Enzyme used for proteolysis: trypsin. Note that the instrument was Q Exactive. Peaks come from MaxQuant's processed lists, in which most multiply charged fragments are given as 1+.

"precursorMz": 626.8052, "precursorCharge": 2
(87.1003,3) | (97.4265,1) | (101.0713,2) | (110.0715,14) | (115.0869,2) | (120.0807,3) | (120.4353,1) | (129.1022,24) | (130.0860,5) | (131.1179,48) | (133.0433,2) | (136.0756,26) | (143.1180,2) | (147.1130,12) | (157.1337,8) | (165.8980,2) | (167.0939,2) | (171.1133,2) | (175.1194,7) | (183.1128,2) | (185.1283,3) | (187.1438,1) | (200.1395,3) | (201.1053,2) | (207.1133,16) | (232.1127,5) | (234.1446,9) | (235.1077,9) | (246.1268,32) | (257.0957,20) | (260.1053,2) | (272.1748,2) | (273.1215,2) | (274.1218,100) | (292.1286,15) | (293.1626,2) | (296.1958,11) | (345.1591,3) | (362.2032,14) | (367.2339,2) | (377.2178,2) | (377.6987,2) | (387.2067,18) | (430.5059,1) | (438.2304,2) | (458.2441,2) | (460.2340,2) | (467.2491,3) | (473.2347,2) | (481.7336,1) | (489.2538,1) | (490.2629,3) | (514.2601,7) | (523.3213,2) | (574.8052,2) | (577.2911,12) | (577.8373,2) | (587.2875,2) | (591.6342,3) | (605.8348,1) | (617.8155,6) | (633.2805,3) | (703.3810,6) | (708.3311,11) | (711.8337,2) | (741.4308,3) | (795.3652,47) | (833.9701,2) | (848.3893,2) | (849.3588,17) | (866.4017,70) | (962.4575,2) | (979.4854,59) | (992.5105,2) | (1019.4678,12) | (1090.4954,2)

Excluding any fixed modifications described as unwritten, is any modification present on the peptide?
Yes; carbamidomethylation on C2.

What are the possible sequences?
- LC[Carbamidomethyl]IASMSQGASK (prob. 99%)

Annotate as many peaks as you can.
101.0713 [immonium Q], 129.1022 [y1-H2O], 130.0860 [y1-NH3], 133.0433 [immonium C(cam)], 147.1130 [y1], 157.1337 [int IA-CO], 185.1283 [int IA], 234.1446 [y2], 246.1268 [a2], 273.1215 [int SQG], 274.1218 [b2], 345.1591 [int C[Carbamidomethyl]IA], 362.2032 [y4], 387.2067 [b3], 458.2441 [b4], 473.2347 [y5-NH3], 481.7336 [y10-NH3^2], 490.2629 [y5], 577.2911 [y6], 708.3311 [y7], 795.3652 [y8], 848.3893 [y9-H2O], 866.4017 [y9], 962.4575 [y10-NH3], 979.4854 [y10], 1019.4678 [b10]